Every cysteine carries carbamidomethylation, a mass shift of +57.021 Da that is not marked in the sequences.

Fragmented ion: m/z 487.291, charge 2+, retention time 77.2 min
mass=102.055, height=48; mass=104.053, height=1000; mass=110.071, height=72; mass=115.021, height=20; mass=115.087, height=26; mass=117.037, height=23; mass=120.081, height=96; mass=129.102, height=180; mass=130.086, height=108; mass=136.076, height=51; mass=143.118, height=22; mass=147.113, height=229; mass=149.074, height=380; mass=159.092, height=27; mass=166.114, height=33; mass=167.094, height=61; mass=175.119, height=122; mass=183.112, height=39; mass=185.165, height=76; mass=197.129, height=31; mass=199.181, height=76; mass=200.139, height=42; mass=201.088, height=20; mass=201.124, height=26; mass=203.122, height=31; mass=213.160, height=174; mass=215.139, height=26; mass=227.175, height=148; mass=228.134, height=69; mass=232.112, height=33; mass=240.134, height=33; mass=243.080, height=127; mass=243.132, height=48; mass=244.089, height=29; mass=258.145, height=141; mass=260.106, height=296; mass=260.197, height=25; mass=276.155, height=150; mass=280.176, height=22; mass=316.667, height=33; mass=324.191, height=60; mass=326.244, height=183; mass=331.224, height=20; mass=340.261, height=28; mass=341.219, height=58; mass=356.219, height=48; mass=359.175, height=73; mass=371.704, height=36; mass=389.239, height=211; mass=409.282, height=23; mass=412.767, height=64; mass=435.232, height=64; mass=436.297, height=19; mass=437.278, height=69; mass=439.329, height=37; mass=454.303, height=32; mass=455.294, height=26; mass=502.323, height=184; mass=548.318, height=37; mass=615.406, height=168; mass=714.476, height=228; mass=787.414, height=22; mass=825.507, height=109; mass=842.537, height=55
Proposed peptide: MQVILLEK (confident)
Modified residues: none; Elemental formula: C44H80N10O12S; Share of listed intensity explained: 74%; Bonds covered: 7 of 7; From protein: Large ribosomal subunit protein bL9 (rplI, Q1LLX1); Organism: Cupriavidus metallidurans; Order not fixed by the main ion series: none
Identified fragments: 102.055 E immonium, 104.053 M immonium, 129.102 y1-H2O, 130.086 y1-NH3, 147.113 y1, 185.165 internal VI-CO, 199.181 internal IL-CO, 200.139 internal QV-CO, 213.160 internal VI, 215.139 internal LE-CO, 227.175 internal IL, 228.134 internal QV, 232.112 a2, 243.080 b2-NH3, 243.132 internal LE, 258.145 y2-H2O, 260.106 b2, 276.155 y2, 326.244 internal VIL, 340.261 internal ILL, 341.219 internal QVI, 356.219 internal LLE, 359.175 b3, 389.239 y3, 412.767 y7-H2O^2+, 439.329 internal VILL, 454.303 internal QVIL, 502.323 y4, 615.406 y5, 714.476 y6, 825.507 y7-NH3, 842.537 y7

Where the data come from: Source species: Cupriavidus metallidurans CH34. Sample conditions: medium: Tris-buffered mineral salt medium with sodium gluconate. The proteins had been digested by trypsin. Data were collected with HCD fragmentation on Orbitrap Exploris 480.